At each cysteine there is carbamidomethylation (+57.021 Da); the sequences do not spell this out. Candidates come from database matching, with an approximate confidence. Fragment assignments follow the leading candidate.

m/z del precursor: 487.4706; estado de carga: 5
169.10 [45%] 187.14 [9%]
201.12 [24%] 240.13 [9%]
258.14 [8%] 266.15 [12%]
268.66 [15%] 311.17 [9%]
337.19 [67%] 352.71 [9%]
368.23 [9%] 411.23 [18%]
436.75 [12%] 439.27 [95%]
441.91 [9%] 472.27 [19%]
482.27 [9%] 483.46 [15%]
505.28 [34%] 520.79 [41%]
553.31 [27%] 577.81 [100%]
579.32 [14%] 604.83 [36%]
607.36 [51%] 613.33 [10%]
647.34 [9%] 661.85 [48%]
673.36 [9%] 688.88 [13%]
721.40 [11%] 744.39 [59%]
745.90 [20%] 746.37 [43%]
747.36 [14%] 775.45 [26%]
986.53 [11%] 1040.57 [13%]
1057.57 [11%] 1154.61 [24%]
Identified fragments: 577.81 (y8^2+), 439.27 (b5), 337.19 (internal APAP), 744.39 (y5), 607.36 (b7), 661.85 (y10^2+), 169.10 (internal PA), 520.79 (b12^2+), 604.83 (b14^2+), 505.28 (internal PAPAPA), 775.45 (b9), 1154.61 (y8), 745.90 (y12^2+), 472.27 (b11^2+), 411.23 (internal PAK(+114.04)), 268.66 (b6^2+), 579.32 (internal PAPAK(+114.04)), 688.88 (b16^2+), 1040.57 (b12), 266.15 (internal PAP), 436.75 (b10^2+), 986.53 (y6), 1057.57 (y7), 613.33 (y9^2+), 368.23 (b4), 352.71 (b8^2+), 482.27 (internal APAK(+114.04)), 240.13 (internal PAA), 311.17 (internal PAAA), 647.34 (y4), 258.14 (y2-18)
Top hit: KPAAAPAPAPAPAPAPAK(+114.04)PK(+114.04)EEK
Probability correct: 0.85
Modifications: a diglycine remnant of ubiquitin on K18 and a diglycine remnant of ubiquitin on K20
Formula: C109H177N31O32
Matched intensity: 84%
Cleavages seen: 16 of 22
Protein's organism: Mus musculus

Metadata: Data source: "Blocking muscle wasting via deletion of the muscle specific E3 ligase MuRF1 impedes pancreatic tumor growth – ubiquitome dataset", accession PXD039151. Species sampled: Mus musculus. Sample details: material: tibialis anterior muscle (pooled); extract: diGly (K-ε-GG) ubiquitin remnant peptide enrichment. Proteins were subjected to digestion with trypsin. Instrument = Orbitrap Fusion Lumos; fragmentation = HCD.